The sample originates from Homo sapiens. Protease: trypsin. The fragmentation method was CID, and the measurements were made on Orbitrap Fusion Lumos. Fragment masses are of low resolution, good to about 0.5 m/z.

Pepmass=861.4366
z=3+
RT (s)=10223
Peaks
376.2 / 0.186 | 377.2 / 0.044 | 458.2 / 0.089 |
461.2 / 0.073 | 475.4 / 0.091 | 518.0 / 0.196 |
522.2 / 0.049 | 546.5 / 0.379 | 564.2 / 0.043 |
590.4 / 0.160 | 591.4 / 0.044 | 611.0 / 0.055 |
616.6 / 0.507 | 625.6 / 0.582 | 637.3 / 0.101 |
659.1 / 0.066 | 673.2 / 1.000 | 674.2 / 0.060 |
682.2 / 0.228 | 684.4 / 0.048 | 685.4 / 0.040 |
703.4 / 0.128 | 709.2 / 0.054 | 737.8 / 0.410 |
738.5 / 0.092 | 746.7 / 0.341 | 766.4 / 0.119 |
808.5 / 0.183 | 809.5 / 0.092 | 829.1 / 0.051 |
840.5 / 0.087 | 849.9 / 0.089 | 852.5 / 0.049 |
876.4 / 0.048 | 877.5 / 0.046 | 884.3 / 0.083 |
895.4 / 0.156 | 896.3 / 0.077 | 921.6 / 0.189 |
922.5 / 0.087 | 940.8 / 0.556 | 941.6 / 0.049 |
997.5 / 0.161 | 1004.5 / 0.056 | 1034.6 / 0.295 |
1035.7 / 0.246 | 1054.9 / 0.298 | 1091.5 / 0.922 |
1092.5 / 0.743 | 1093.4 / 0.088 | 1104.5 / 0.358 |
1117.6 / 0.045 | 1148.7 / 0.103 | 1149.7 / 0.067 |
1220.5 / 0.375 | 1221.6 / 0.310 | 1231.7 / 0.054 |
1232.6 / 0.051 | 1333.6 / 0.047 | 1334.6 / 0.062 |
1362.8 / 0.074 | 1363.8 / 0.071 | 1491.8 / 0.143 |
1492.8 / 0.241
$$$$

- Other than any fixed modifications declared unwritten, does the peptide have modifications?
  Yes, list a TMT 6/10/11-plex tag on the N-terminus and oxidation on M19.

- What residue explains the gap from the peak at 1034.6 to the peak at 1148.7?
  For a gap of 114.1, the match is asparagine (N), with residue mass 114.0.

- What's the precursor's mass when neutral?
  The expression (m/z − 1.00728) × 3 evaluates to 2581.288 Da.

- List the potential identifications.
  [TMT6plex]-SNTYILINTLEPVEEDAEM[Oxidation]R (99%)

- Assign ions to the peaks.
  b(10)-H2O++ 673.2
y(9) 1091.5
y(9) isotope 1092.5
b(9)++ 625.6
b(11)-H2O++ 737.8
y(9)++ 546.5
y(10) 1220.5
b(11)++ 746.7
y(10) isotope 1221.6
b(7) 1034.6
b(7) isotope 1035.7
b(10)++ 682.2
b(7)++ 518.0
b(6) 921.6
b(5) 808.5
y(7) 895.4
b(11) 1491.8
y(6) 766.4
b(8) 1148.7
y(5) 637.3
b(5) isotope 809.5
b(6) isotope 922.5
y(7) isotope 896.3
b(10) 1362.8
b(10) isotope 1363.8
b(8) isotope 1149.7
y(10)++ 611.0
b(9)-H2O 1231.7
y(4) 522.2
y(11) 1333.6

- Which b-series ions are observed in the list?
  b5, b6, b7, b8, b9, b10 and b11.

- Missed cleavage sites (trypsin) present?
  No, none.

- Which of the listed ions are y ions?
  y4, y5, y6, y7, y9, y10 and y11.